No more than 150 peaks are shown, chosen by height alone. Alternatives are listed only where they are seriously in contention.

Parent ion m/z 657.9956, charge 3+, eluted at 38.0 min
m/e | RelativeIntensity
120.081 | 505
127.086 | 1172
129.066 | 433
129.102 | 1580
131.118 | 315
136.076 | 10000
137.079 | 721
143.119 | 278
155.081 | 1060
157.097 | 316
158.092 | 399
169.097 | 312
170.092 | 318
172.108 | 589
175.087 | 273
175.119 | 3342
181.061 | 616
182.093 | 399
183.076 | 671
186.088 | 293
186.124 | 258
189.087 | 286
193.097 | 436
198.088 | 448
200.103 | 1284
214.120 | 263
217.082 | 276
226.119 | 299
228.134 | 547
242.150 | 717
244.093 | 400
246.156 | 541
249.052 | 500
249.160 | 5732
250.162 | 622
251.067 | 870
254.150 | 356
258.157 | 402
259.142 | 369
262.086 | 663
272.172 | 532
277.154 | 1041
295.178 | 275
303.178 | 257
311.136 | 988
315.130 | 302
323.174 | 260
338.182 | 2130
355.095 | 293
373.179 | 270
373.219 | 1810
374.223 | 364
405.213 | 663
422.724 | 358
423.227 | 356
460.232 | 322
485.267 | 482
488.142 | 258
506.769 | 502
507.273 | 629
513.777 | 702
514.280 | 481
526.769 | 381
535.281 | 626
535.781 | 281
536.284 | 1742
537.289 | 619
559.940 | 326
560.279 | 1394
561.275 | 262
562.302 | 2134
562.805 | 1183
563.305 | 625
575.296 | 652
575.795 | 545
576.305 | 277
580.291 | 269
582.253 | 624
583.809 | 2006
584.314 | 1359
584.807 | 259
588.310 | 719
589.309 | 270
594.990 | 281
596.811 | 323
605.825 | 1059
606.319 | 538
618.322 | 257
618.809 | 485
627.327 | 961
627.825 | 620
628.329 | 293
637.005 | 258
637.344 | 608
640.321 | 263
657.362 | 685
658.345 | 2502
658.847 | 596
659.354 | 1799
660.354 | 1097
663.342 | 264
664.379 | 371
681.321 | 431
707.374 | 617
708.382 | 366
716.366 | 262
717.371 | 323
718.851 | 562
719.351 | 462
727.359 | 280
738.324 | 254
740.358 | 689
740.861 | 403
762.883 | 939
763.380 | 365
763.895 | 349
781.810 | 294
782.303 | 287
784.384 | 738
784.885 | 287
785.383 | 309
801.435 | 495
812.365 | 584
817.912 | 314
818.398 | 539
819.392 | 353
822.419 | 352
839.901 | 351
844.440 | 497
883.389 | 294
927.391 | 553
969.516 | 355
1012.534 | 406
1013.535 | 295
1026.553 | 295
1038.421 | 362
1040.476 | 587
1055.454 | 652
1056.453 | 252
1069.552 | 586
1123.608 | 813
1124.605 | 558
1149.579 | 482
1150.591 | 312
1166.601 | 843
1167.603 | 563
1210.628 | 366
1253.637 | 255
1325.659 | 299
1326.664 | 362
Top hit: no reliable match

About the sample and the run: Protease for the digest: trypsin.